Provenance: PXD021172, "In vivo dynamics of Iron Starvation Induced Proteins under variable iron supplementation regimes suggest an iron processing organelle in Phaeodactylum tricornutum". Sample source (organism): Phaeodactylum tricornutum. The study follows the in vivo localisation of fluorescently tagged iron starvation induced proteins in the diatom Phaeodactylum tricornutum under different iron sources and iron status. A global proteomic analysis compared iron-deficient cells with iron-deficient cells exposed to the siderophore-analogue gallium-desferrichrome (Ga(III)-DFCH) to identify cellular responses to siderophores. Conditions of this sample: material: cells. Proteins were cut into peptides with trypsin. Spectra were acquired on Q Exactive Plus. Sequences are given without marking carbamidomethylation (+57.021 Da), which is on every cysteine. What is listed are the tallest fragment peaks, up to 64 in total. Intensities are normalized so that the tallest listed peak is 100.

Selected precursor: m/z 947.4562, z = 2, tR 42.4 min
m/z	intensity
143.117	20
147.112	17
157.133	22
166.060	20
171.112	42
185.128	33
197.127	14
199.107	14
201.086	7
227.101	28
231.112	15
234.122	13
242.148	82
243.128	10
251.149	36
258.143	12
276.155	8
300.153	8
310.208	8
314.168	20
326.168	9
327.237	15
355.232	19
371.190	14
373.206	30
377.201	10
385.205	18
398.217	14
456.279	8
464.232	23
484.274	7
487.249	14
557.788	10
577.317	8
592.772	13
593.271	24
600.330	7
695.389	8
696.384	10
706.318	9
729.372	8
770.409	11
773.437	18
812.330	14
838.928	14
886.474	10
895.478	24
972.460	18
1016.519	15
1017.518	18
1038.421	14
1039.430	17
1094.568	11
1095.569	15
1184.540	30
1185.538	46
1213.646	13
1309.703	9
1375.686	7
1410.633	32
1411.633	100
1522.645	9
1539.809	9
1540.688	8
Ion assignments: 147.11: y1 +K | 276.16: y2 +E | 373.21: y3 +P | 487.25: y4 +N | 600.33: y5 +L | 729.37: y6 +E | 972.46: y9 +GGE | 1184.54: y11 +PD | 592.77: y11^2 | 1410.63: y13 +PE | 171.11: b2 +AV | 242.15: b3 +A | 355.23: b4 +L | 484.27: b5 +E | 258.14: y2-H2O | 1522.65: y14-NH3 | 143.12: a2 | 327.24: a4 | 456.28: a5 | 314.17: internal ALE
Peptide: AVALEPEPDGGEELNPEK
Estimated probability: 0.99
Mods: none
Calculated mass: 1892.9004 Da
Precursor error: -1.3 ppm
Explained intensity: 35%
Bond coverage: 12 of 17
Source protein: Uncharacterized protein (PTTT1_LOCUS44826, A0A8J9X7A9)
Protein positions: 40-57
Organism: Phaeodactylum tricornutum
Neutral mass: 1892.898 Da
Cleavage: one end was not made by the enzyme